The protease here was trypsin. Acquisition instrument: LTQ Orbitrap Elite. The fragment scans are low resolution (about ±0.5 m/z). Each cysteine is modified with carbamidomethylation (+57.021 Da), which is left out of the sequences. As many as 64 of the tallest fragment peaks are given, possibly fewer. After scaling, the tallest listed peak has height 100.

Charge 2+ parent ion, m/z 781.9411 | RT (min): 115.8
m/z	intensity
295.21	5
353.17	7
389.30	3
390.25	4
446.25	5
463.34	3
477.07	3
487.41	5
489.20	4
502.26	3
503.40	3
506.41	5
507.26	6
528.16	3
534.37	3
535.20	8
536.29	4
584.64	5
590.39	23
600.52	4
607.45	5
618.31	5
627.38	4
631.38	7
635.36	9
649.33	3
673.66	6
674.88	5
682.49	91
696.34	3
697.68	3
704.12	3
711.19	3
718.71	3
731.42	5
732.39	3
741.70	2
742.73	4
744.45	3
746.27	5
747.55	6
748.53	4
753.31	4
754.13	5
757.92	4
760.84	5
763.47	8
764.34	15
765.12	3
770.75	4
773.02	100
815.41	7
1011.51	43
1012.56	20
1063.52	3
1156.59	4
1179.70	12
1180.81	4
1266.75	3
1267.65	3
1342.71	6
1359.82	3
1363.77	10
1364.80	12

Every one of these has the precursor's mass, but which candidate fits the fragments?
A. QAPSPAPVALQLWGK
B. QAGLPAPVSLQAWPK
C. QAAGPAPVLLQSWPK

The answer is A.

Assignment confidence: 0.99
Labelled peaks: 390.25: y3 | 503.40: y4 | 744.45: y6 | 815.41: y7 | 1011.51: y9 | 506.41: y9^2+ | 1179.70: y11 | 590.39: y11^2+ | 1266.75: y12 | 1363.77: y13 | 682.49: y13^2+ | 649.33: b7 | 1359.82: b13 | 463.34: b5-H2O | 534.37: b6-H2O | 535.20: b6-NH3 | 731.42: b8-NH3 | 1156.59: b12-NH3 | 1342.71: b13-NH3 | 773.02: p-H2O^2+ | 1012.56: y9 13C | 1180.81: y11 13C | 1267.65: y12 13C